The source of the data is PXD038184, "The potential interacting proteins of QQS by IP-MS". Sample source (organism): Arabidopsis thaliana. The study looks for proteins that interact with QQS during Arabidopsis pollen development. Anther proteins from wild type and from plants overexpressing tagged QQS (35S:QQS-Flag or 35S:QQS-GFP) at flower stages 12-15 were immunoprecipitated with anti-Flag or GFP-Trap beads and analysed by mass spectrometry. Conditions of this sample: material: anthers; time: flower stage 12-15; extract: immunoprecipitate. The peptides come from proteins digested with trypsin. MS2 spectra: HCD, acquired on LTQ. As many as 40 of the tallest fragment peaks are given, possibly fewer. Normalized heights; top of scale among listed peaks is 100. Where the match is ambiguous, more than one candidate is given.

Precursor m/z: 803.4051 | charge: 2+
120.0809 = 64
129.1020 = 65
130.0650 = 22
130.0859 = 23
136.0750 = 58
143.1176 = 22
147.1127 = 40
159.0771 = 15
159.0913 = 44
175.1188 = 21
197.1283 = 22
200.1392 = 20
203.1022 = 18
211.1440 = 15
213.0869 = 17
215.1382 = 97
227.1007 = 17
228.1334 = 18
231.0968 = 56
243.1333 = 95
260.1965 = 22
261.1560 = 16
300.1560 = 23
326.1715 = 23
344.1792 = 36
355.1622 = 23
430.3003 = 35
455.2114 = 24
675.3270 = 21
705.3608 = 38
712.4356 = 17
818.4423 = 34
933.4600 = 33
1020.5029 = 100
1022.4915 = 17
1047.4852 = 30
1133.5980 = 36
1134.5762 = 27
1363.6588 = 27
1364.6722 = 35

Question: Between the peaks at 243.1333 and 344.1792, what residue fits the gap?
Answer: It works out to 101.0459, which fits threonine (T) (residue mass 101.0477).

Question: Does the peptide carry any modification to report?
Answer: Yes, it bears carbamidomethylation on C9.

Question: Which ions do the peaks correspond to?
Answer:
y1	147.1127
y2	260.1965
y4	430.3003
y6	705.3608
y7	818.4423
y8	933.4600
y9	1020.5029
y10	1133.5980
y12	1363.6588
b2	243.1333
b3	344.1792
y1-18	129.1020
y1-17	130.0859
b3-18	326.1715
b4-18	455.2114
a2	215.1382
int ET-28	203.1022
int ET-18	213.0869
int ET	231.0968
y12+i	1364.6722

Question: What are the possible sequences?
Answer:
#1 IETELSDIC[Carbamidomethyl]DGILK [almost certain]

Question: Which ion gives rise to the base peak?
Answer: That peak, m/z 1020.5029, is y9: the last 9 residues (SDICDGILK), charge 1+.

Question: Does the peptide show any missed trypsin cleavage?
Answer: No missed sites.